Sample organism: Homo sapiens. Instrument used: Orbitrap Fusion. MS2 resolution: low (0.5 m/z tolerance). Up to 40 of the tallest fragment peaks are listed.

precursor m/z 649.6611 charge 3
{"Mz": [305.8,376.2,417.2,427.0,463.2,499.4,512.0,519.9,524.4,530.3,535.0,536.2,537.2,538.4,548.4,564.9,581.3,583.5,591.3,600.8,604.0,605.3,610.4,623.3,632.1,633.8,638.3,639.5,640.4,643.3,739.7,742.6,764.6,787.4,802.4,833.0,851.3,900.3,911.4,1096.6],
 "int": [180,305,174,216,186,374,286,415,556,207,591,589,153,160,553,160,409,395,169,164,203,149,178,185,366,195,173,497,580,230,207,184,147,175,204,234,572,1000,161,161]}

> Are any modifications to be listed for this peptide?
Yes. What should be reported: a TMT 6/10/11-plex tag on the N-terminus, phosphorylation on S1, carbamidomethylation on C11 and a TMT 6/10/11-plex tag on K12.

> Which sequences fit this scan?
[TMT6plex]-S[Phospho]ELFNPVSLDC[Carbamidomethyl]K[TMT6plex] [confident]

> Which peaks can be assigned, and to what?
376.2: y1 | 499.4: b6(2+) | 524.4: y7(2+) | 536.2: y2 | 537.2: y2 isotope | 548.4: b7(2+) | 581.3: y8(2+) | 583.5: b8-H2O(2+) | 802.4: b5-H3PO4 | 851.3: y5 | 900.3: b5 | 1096.6: b7